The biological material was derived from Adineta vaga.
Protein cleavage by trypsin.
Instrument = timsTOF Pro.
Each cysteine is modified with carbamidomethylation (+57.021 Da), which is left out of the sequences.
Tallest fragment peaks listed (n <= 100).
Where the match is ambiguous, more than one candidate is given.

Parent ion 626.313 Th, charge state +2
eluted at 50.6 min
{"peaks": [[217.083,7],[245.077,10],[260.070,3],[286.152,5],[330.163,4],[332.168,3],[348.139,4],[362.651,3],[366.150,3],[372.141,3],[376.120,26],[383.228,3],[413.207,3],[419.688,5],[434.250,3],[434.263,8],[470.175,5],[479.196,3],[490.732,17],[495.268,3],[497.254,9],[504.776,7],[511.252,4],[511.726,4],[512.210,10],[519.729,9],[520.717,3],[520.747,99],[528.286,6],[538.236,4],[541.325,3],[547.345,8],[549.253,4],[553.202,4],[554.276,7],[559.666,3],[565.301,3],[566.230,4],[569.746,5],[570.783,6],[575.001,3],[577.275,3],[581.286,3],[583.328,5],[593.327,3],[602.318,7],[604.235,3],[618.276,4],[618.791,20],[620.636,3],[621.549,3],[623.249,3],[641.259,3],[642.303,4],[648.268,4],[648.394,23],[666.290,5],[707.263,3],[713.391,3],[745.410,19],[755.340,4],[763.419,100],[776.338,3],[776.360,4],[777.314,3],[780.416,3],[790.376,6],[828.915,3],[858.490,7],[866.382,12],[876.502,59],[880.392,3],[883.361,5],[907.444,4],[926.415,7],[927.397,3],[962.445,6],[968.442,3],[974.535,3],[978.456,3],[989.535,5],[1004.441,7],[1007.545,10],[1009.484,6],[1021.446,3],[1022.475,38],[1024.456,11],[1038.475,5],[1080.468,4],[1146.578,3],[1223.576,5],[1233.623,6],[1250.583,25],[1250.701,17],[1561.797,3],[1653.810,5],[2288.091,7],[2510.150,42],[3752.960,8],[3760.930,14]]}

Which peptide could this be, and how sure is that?
DEMIDTISVTK
ID confidence: 0.99

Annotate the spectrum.
y4 434.263 | y5 547.345 | y6 648.394 | y7 763.419 | y8 876.502 | y9 1007.545 | b2 245.077 | b3 376.120 | b5 604.235 | y7-H2O 745.410 | y8-H2O 858.490 | y9-H2O 989.535 | y9-H2O++ 495.268 | a2 217.083 | int. IDT 330.163

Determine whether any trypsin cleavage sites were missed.
Missed sites: 0.

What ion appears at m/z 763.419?
For m/z 763.419, the assignment is y7: the last 7 residues (DTISVTK), charge 1+.

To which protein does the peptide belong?
60S ribosomal protein L3 (EDS130_LOCUS23301, A0A814HP97, Adineta ricciae), residues 214 to 224; number of other genes with the same peptide: 4.

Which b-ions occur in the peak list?
b2, b3 and b5.